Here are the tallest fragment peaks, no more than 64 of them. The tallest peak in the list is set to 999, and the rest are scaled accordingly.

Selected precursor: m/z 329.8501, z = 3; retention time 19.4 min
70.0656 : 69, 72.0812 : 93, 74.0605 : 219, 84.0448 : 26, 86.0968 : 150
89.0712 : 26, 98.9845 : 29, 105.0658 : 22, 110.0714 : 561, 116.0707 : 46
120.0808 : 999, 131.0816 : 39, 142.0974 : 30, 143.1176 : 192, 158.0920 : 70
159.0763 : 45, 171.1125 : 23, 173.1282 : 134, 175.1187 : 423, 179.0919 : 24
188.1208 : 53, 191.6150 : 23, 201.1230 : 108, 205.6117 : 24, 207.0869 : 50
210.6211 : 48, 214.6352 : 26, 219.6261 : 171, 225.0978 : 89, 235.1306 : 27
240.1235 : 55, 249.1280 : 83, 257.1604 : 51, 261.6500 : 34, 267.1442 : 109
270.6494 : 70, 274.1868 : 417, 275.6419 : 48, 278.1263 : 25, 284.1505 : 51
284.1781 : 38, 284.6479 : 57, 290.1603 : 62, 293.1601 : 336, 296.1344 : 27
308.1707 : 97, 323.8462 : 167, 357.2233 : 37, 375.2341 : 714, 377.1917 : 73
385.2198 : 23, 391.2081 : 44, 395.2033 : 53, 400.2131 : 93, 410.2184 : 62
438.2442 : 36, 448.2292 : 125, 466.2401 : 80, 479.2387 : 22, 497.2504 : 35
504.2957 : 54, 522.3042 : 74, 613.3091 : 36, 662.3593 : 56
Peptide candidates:
  GLHSAFTVR (99%)
Modifications: none; Molecular formula: C44H70N14O12; Calculated mass: 986.5298 Da; Bond coverage: 7 of 8; Stretches of unproven order: G1-L2
Matched peaks:
* 72.0812 = V immonium
* 74.0605 = T immonium
* 86.0968 = L/I immonium
* 110.0714 = H immonium
* 120.0808 = F immonium
* 131.0816 = internal-SA-CO
* 143.1176 = a2
* 158.0920 = y1-NH3
* 159.0763 = internal-SA
* 171.1125 = b2
* 173.1282 = internal-TV-CO
* 175.1187 = y1
* 188.1208 = y3++
* 201.1230 = internal-TV
* 207.0869 = internal-HS-H2O
* 225.0978 = internal-HS
* 257.1604 = y2-NH3
* 274.1868 = y2
* 278.1263 = internal-HSA-H2O
* 290.1603 = b3-H2O
* 296.1344 = internal-HSA
* 308.1707 = b3
* 323.8462 = prec-H2O+++
* 357.2233 = y3-H2O
* 375.2341 = y3
* 377.1917 = b4-H2O
* 395.2033 = b4
* 400.2131 = y7-H2O++
* 438.2442 = a5
* 448.2292 = b5-H2O
* 466.2401 = b5
* 504.2957 = y4-H2O
* 522.3042 = y4
* 613.3091 = b6
* 662.3593 = y6-H2O

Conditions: Recorded for this sample: method: data-dependent acquisition. Proteolytic enzyme: trypsin. Acquired with HCD fragmentation.